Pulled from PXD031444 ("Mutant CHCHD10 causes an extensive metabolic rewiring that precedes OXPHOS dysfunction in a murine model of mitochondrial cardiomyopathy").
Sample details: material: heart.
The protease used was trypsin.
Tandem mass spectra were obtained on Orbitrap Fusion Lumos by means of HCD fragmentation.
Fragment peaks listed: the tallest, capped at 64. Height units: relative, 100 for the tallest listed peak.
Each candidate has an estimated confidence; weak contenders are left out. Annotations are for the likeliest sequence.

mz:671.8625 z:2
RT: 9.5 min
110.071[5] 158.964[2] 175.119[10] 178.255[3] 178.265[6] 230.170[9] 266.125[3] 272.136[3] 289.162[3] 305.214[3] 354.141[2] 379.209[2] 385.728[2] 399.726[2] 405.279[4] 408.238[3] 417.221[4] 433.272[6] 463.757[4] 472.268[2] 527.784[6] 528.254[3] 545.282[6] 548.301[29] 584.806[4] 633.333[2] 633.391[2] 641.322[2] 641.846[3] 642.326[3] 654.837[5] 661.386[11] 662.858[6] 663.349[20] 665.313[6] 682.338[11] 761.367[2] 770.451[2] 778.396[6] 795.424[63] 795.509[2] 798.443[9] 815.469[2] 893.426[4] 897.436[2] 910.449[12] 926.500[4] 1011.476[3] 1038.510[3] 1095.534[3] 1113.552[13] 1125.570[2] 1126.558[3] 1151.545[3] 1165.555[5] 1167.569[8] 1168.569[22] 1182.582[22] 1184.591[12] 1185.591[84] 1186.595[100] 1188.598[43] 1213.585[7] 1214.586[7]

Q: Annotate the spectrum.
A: 175.119 -> y1+, 289.162 -> y2+, 417.221 -> y3+, 545.282 -> y4+, 682.338 -> y5+, 795.424 -> y6+, 910.449 -> y7+, 433.272 -> b1+, 548.301 -> b2+, 661.386 -> b3+, 798.443 -> b4+, 399.726 -> b4++, 926.500 -> b5+, 463.757 -> b5++, 527.784 -> b6++, 584.806 -> b7++, 272.136 -> y2-NH3+, 528.254 -> y4-NH3+, 665.313 -> y5-NH3+, 778.396 -> y6-NH3+, 893.426 -> y7-NH3+, 405.279 -> a1+, 633.391 -> a3+, 770.451 -> a4+, 662.858 -> precursor-H2O++, 663.349 -> precursor-NH3++, 379.209 -> int LHQ, 110.071 -> imm. H, 305.214 -> cleaved tag

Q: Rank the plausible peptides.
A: [TMTpro]-QDLHQQNR
ID confidence: 0.99
Alternatives: n/a

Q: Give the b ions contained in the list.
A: b1, b2, b3, b4, b5, b6 and b7.

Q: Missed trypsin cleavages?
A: No missed sites.

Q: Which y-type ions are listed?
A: y1, y2, y3, y4, y5, y6 and y7.

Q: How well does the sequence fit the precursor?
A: Error +2.3 ppm vs. calculated m/z 671.8610.